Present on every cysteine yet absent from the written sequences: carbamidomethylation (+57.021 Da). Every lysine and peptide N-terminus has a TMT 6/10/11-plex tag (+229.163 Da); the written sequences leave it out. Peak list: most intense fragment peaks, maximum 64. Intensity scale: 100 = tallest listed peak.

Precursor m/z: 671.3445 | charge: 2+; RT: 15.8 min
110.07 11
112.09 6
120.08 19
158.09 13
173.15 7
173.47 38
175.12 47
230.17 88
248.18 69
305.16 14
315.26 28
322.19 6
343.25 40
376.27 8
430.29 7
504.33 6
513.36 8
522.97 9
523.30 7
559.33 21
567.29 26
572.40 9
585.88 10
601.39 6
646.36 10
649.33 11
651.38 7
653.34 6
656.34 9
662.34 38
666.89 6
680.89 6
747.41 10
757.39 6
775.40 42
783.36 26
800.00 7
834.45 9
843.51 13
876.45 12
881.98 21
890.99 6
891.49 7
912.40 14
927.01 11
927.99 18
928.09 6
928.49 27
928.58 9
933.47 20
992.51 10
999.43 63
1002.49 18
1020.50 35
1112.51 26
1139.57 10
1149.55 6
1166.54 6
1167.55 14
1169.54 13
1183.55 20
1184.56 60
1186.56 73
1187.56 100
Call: LSESETGSFR
Certainty: 0.99
Elemental formula: C54[13C]4H93N14[15N]O21; Error: -2.3 ppm; Cleavages seen: 9 of 9; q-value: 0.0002; Protein: N-acetyltransferase domain-containing protein (CTHT_0038470, G0S8L1); Residues: 106-115; Protein's organism: Chaetomium thermophilum; Neutral mass: 1340.674 Da
Interpreted peaks:
immonium R-NH3	112.09
immonium F	120.08
y(1)-NH3	158.09
y(1)	175.12
intact tag	230.17
y(2)-NH3	305.16
a(1)	315.26
y(2)	322.19
b(1)	343.25
b(2)	430.29
b(3)	559.33
y(5)	567.29
b(4)	646.36
prec-H2O++	662.34
a(5)	747.41
b(5)-H2O	757.39
b(5)	775.40
y(7)	783.36
b(6)	876.45
y(8)	912.40
b(7)	933.47
a(8)	992.51
y(9)	999.43
b(8)-H2O	1002.49
b(8)	1020.50
b(9)-H2O	1149.55

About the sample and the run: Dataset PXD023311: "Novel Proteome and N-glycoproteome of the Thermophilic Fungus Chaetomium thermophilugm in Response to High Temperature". The origin of the sample is Thermochaetoides thermophila. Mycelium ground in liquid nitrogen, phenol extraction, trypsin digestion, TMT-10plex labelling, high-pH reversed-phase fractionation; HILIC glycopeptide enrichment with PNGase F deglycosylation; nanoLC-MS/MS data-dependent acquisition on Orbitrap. Sample conditions: strain: CGMCC 3.17990; material: mycelium; medium: CCM medium; time: 3 days growth; temperature: 30, 50 and 55 °C mixed in one TMT set; fraction: 9. Digest: trypsin. Fragmentation was carried out by HCD, with Q Exactive Plus as the instrument.